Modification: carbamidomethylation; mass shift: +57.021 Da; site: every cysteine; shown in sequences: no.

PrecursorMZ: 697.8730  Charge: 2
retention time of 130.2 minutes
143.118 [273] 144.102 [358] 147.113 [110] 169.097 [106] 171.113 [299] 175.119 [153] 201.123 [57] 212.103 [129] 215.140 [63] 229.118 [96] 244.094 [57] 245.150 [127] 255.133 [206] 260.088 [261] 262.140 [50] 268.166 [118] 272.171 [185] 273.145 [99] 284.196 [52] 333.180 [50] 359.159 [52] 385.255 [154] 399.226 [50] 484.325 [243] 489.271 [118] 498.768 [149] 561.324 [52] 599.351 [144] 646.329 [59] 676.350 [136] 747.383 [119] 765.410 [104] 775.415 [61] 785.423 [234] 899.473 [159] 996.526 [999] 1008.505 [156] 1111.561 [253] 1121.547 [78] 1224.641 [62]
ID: GLLDPNWDVLPR
How sure: very high, 99%
Error: -2.8 ppm; Bond coverage: 10 of 11; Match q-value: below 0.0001; From protein: ABC-type phosphonates transport system permease protein (phnE, Q6MIP8); Residues: 112-123; Neutral mass: 1393.731 Da; Order taken from the database: G1-L2
Peak annotations:
143.118 [273](a2+) 144.102 [358](unknown) 147.113 [110](unknown) 169.097 [106](unknown) 171.113 [299](b2+) 175.119 [153](y1+) 201.123 [57](int. LD-CO) 212.103 [129](int. PN) 215.140 [63](unknown) 229.118 [96](int. LD) 244.094 [57](unknown) 245.150 [127](unknown) 255.133 [206](unknown) 260.088 [261](unknown) 262.140 [50](unknown) 268.166 [118](unknown) 272.171 [185](y2+) 273.145 [99](unknown) 284.196 [52](b3+) 333.180 [50](unknown) 359.159 [52](unknown) 385.255 [154](y3+) 399.226 [50](b4+) 484.325 [243](y4+) 489.271 [118](unknown) 498.768 [149](y8++) 561.324 [52](unknown) 599.351 [144](y5+) 646.329 [59](unknown) 676.350 [136](unknown) 747.383 [119](unknown) 765.410 [104](unknown) 775.415 [61](unknown) 785.423 [234](y6+) 899.473 [159](y7+) 996.526 [999](y8+) 1008.505 [156](unknown) 1111.561 [253](y9+) 1121.547 [78](unknown) 1224.641 [62](y10+)

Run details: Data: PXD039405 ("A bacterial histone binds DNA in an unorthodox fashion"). The sample: organism: Bdellovibrio bacteriovorus; material: cells; extract: whole cell extract; method: Q Exactive, HCD, 120 min gradient. Enzyme: trypsin. Fragment ions were generated by HCD.